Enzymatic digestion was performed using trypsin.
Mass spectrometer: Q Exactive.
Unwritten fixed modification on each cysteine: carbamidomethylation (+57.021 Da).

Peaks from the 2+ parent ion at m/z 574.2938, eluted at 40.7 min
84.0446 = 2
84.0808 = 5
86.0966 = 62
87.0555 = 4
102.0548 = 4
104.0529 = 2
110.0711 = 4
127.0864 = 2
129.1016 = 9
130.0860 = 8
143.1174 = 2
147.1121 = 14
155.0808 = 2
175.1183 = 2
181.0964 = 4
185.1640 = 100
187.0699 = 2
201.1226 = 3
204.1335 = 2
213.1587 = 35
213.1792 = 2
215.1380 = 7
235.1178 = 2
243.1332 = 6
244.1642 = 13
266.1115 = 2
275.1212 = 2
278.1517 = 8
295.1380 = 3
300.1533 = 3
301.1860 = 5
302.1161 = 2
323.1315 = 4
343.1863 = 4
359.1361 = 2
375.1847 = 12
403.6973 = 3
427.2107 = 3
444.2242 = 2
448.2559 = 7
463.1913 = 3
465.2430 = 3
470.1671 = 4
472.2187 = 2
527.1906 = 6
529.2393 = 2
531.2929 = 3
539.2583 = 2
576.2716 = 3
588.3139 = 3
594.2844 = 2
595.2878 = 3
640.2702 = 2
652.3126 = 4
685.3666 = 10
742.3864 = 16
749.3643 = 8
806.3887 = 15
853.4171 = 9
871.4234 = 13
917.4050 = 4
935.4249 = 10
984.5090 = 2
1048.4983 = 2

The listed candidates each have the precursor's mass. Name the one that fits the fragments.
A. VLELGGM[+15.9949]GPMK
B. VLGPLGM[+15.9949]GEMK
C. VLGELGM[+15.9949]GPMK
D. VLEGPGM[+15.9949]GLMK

Answer: D
Ion types: b and y; matched: 7 for A, 5 for B, 7 for C and 11 for D.

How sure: 99%
Fragment assignments: 185.1640 = a2, 86.0966 = imm. L/I, 213.1587 = b2, 742.3864 = y8-CH4SO, 806.3887 = y8, 147.1121 = y1, 871.4234 = y9-CH4SO, 375.1847 = y7^2, 935.4249 = y9, 685.3666 = y7-CH4SO, 129.1016 = y1-H2O, 749.3643 = y7, 130.0860 = y1-NH3, 278.1517 = y2, 448.2559 = y4, 215.1380 = LE-CO internal, 243.1332 = LE internal, 84.0808 = imm. K-NH3, 652.3126 = y6, 343.1863 = y7-CH4SO^2, 102.0548 = imm. E, 403.6973 = y8^2, 300.1533 = LEG internal, 595.2878 = y5, 588.3139 = y6-CH4SO, 531.2929 = y5-CH4SO, 104.0529 = imm. M, 359.1361 = GPGM[+15.9949] internal, 155.0808 = GP internal, 127.0864 = GP-CO internal, 984.5090 = y10-CH4SO, 472.2187 = PGM[+15.9949]GL internal, 302.1161 = PGM[+15.9949] internal, 84.0446 = imm. E-H2O, 187.0699 = EG internal